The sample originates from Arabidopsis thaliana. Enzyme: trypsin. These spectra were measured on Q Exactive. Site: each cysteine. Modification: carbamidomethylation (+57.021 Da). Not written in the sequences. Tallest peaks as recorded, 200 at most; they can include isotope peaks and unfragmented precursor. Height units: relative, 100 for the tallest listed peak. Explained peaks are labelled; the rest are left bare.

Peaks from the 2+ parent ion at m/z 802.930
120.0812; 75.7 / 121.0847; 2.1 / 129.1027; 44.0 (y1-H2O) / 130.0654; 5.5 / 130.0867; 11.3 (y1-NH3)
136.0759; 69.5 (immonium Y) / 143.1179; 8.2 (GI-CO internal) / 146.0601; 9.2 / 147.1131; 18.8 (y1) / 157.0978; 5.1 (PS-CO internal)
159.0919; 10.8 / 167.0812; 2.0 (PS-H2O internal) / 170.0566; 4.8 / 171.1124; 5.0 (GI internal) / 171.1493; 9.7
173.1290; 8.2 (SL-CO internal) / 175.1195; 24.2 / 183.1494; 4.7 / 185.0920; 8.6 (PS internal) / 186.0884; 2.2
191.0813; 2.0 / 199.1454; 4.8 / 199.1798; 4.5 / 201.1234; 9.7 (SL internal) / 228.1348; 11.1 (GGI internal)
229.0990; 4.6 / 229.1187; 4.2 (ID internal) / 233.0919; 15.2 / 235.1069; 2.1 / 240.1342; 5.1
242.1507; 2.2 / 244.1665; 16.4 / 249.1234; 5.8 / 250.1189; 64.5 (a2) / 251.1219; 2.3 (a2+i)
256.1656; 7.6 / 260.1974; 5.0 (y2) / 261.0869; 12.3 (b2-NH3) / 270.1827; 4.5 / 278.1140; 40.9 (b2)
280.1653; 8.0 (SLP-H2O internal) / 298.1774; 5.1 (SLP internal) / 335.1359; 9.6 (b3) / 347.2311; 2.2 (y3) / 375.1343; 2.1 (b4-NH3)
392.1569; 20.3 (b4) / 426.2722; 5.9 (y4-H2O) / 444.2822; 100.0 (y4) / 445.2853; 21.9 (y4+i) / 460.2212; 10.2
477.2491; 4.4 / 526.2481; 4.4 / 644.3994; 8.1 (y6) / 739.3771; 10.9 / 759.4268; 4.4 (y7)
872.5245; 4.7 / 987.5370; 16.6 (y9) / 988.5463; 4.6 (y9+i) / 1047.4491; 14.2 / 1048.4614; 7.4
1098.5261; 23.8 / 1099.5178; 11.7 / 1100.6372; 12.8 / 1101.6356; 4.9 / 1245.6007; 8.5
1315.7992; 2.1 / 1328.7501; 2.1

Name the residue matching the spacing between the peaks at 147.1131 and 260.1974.
It works out to 113.0843, which fits leucine or isoleucine (L/I) (residue mass 113.0841).

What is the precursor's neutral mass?
The value is 1603.845 Da, the product of (m/z − 1.00728) and 2.

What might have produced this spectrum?
NYGGIIDLDSLPSLK
Reliability: 0.99
Likely also present: VVGIVFPGGSNHFPFDYVNSTR (3+, m/z 803.74): 175.1195 y1 | 199.1454 b2 | 256.1656 b3 | 739.3771 y6 | 1098.5261 y9 | 1245.6007 y10